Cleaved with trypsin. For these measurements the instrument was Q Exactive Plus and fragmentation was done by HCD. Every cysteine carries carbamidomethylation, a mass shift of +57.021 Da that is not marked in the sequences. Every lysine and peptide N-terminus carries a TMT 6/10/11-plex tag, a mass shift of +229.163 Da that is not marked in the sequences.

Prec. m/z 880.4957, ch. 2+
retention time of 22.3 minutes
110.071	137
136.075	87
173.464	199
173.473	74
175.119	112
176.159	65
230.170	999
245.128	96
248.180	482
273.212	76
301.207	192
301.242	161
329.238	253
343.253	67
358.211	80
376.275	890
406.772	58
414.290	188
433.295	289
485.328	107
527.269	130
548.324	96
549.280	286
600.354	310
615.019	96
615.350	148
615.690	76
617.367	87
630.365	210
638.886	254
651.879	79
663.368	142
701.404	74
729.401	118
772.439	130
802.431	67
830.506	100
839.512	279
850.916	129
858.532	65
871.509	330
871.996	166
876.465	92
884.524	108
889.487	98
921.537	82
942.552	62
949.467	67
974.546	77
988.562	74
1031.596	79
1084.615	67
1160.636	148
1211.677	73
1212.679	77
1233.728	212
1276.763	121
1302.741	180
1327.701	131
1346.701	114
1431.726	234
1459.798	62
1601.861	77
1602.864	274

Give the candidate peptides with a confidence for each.
ATLDAAVAAAQN[+0.9840]GK
Match confidence: good
Lower-ranked matches: none in contention

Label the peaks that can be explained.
[(376.275, "y1"), (433.295, "y2"), (548.324, "y3"), (889.487, "y7"), (988.562, "y8"), (1459.798, "y13"), (301.207, "b1"), (630.365, "b4"), (701.404, "b5"), (772.439, "b6"), (871.509, "b7"), (942.552, "b8"), (1084.615, "b10"), (1212.679, "b11"), (1327.701, "b12"), (273.212, "a1"), (871.996, "precursor-NH3++"), (230.170, "tag ion")]

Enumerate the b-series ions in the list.
b1, b4, b5, b6, b7, b8, b10, b11 and b12.

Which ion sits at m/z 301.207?
Ion b1 is the peak at m/z 301.207: the first residue (A), charge 1+.

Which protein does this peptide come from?
Phosphoglycerate kinase (CTHT_0037370, G0S7X8, Chaetomium thermophilum), residues 354 to 367.

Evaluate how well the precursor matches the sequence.
Theory gives m/z 880.5014; the error is then -6.4 ppm.